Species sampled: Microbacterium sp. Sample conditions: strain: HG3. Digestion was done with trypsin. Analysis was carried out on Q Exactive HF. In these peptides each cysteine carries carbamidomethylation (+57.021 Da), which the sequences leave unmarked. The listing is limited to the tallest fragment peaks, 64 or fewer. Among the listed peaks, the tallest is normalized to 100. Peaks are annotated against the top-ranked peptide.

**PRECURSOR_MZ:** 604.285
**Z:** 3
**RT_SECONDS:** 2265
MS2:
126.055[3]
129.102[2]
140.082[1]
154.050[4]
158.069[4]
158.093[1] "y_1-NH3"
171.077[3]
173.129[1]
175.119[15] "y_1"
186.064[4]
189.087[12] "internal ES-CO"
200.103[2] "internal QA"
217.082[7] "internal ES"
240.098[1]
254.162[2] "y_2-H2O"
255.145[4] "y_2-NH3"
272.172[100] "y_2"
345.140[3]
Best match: SQAESCGVPAPAGQAGAPR
Probability correct: 0.60
Precursor neutral mass: 1809.833 Da